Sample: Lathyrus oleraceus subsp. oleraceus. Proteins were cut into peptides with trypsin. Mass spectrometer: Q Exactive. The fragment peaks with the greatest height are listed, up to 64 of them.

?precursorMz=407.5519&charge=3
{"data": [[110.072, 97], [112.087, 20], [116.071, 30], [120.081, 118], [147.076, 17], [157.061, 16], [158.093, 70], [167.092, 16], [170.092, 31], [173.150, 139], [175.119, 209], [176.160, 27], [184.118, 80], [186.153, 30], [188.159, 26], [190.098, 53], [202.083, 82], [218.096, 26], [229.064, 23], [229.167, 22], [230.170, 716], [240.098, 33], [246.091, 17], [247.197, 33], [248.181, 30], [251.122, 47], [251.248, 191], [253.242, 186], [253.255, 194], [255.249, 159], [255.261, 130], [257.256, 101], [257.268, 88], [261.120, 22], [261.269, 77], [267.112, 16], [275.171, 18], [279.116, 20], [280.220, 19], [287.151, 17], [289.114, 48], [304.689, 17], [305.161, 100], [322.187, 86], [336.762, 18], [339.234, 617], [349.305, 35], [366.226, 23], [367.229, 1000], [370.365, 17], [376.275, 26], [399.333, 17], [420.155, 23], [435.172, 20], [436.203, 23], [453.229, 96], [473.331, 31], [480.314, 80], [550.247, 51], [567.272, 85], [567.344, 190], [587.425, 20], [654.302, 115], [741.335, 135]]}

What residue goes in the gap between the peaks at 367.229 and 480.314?
Taking the difference yields 113.085, in agreement with leucine or isoleucine (L/I), residue mass 113.084.

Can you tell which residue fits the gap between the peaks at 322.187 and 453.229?
The distance between the peaks is 131.042, which fits the residue mass of methionine (M), 131.040.

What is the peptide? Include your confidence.
(tmt)-HLSSNMFR (99%)

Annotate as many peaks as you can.
110.072 immonium H, 112.087 immonium R-NH3, 120.081 immonium F, 158.093 y1-NH3, 175.119 y1, 184.118 b1++, 202.083 int SN, 218.096 int NM-CO, 230.170 intact tag, 246.091 int NM, 251.122 int MF-CO, 275.171 b3-H2O++, 279.116 int MF, 289.114 int SSN, 305.161 y2-NH3, 322.187 y2, 339.234 a1, 367.229 b1, 420.155 int SSNM, 436.203 y3-NH3, 453.229 y3, 480.314 b2, 550.247 y4-NH3, 567.272 y4, 567.344 b3, 654.302 y5, 741.335 y6

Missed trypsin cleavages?
Zero.

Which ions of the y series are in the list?
y1, y2, y3, y4, y5 and y6.